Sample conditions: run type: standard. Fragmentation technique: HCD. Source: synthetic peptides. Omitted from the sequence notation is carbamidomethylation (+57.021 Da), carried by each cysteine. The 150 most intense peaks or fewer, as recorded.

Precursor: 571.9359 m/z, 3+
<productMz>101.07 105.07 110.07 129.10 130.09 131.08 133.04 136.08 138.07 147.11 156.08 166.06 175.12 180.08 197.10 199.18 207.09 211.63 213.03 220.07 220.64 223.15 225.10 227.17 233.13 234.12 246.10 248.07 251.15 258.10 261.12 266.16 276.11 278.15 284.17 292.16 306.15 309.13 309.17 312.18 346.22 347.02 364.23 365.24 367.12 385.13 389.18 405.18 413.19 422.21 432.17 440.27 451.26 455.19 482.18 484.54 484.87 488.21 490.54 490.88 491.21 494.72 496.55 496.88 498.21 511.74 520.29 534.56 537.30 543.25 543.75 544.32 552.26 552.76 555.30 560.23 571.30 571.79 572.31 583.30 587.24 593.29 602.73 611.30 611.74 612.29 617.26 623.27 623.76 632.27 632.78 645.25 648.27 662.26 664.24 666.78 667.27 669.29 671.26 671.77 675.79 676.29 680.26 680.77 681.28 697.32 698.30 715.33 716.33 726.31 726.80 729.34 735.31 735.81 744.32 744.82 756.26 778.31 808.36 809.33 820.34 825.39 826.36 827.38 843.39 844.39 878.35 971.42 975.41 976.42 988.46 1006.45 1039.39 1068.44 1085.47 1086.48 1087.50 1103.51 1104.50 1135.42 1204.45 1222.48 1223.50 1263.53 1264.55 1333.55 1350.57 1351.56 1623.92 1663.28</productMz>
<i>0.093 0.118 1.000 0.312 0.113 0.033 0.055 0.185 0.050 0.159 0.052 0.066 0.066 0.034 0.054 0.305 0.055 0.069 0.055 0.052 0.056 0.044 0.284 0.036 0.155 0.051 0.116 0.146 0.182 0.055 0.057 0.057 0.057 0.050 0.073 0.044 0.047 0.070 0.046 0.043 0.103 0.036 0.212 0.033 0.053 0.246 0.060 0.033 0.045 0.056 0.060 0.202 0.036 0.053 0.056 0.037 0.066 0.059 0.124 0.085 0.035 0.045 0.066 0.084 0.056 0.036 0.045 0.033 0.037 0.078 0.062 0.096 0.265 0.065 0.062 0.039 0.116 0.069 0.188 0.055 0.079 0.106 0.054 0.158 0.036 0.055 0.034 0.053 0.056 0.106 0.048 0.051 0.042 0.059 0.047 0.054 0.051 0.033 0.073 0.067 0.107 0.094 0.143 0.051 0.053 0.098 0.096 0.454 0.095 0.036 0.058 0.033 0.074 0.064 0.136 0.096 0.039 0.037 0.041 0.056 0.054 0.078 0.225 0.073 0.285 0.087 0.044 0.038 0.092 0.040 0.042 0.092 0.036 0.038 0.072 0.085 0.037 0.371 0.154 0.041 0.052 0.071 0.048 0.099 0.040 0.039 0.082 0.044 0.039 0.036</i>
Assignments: 101.07 = immonium Q, 110.07 = immonium H, 129.10 = y1-H2O, 130.09 = y1-NH3, 133.04 = immonium C(cam), 136.08 = immonium Y, 147.11 = y1, 197.10 = HS-CO internal, 199.18 = a2, 207.09 = HS-H2O internal, 220.07 = SC-CO internal, 220.64 = y3++, 223.15 = LH-CO internal, 225.10 = HS internal, 227.17 = b2, 233.13 = PY-CO internal, 248.07 = SC internal, 251.15 = LH internal, 261.12 = PY internal, 266.16 = y2-H2O, 278.15 = y4++, 284.17 = y2, 306.15 = b5++, 346.22 = b3-H2O, 364.23 = b3, 365.24 = b3 13C, 367.12 = HSC-H2O internal, 385.13 = HSC internal, 389.18 = PYQ internal, 413.19 = y6-H2O++, 432.17 = CDR internal, 440.27 = y3, 451.26 = b4, 482.18 = HSCP internal, 494.72 = y7-H2O++, 496.55 = y11+++, 496.88 = y11+++ 13C, 498.21 = LHSC internal, 537.30 = y4-H2O, 543.25 = y8-H2O++, 543.75 = y8-H2O++ 13C, 552.26 = y8++, 552.76 = y8++ 13C, 555.30 = y4, 583.30 = a5, 593.29 = b5-H2O, 611.30 = b5, 623.27 = y9-H2O++, 623.76 = y9-NH3++, 632.27 = y9++, 632.78 = y9++ 13C, 664.24 = PYQCD internal, 666.78 = y10-H2O++, 675.79 = y10++, 676.29 = y10++ 13C, 697.32 = y5-H2O, 698.30 = y5-NH3, 715.33 = y5, 735.31 = y11-H2O++, 744.32 = y11++, 744.82 = y11++ 13C, 820.34 = PYQCDR internal, 825.39 = y6-H2O, 826.36 = y6-NH3, 843.39 = y6, 844.39 = y6 13C, 988.46 = y7-H2O, 1006.45 = y7, 1086.48 = y8-NH3, 1103.51 = y8, 1263.53 = y9, 1333.55 = y10-NH3, 1350.57 = y10
ID: LLHSCPYQCDRHK (prob. 99%)
Modifications: only the fixed ones
Monoisotopic mass: 1712.7875 Da
Matched intensity: 66%